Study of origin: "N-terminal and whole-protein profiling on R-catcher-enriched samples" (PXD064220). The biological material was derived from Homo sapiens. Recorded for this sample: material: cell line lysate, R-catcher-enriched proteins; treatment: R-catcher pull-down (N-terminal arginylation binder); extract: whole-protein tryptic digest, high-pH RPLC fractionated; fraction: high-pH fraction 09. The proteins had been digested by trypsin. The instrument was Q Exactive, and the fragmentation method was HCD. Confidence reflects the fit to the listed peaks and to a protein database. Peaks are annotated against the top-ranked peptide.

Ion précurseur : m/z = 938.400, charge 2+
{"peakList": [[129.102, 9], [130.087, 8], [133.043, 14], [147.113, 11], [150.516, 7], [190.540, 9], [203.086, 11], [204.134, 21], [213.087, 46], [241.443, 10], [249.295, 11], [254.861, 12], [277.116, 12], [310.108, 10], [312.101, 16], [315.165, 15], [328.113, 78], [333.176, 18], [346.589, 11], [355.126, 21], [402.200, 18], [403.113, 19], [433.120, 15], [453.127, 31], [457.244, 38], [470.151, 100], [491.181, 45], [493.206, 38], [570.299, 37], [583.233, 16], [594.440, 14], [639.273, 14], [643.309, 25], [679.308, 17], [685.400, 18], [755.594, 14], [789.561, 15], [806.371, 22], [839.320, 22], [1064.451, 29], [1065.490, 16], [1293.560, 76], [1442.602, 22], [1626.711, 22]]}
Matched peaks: 129.102 (y1-H2O); 130.087 (y1-NH3); 147.113 (y1); 328.113 (int. PDD); 355.126 (b3); 453.127 (b4-NH3); 457.244 (y3); 470.151 (b4); 583.233 (b5); 643.309 (y5); 806.371 (y6); 1064.451 (y8); 1293.560 (y10)
Best match: [Formyl]-NPDDITQEEYGEFYK
ID confidence: good, 85%
Mods: formylation on the N-terminus; Formula: C83H114N18O32; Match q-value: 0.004; Source protein: Heat shock protein HSP 90-beta (HSP90AB1, P08238); Residues: 292-306; Species: Homo sapiens; Observed mass: 1874.785 Da; Residues the ladder does not order: N1-D3, T6-Q7, G11-E12, F13-Y14